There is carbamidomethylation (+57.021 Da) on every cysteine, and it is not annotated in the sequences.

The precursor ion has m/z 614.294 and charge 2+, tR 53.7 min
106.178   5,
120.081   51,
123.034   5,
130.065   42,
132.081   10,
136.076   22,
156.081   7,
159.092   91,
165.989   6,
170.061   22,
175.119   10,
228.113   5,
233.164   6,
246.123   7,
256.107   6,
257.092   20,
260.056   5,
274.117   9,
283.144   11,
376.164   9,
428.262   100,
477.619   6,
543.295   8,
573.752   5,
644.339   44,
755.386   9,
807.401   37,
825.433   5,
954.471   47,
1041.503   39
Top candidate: WSFYTDGPVR (0.99)
Mods: none
Formula: C58H78N14O16
Share of listed intensity explained: 73%
Bonds covered: 7 of 9
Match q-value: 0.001
Precursor neutral mass: 1226.573 Da
Residues the ladder does not order: G7-V9
Annotated peaks: y4 at 428.26; imm W at 159.09; imm F at 120.08; y8 at 954.47; y6 at 644.34; y9 at 1041.50; y7 at 807.40; imm Y at 136.08; y1 at 175.12; b2 at 274.12; y5 at 543.30; a2 at 246.12; b2-H2O at 256.11

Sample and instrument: Taxonomy: Bacillus amyloliquefaciens. Conditions of this sample: strain: Ba168 (CGMCC 6462); material: culture supernatant proteins; medium: inorganic nitrogen medium (glucose, ammonium sulfate); time: 72 h; extract: ammonium sulfate precipitate, tryptic digest. The protein sample was treated with trypsin for digestion. Instrument of acquisition: Q Exactive.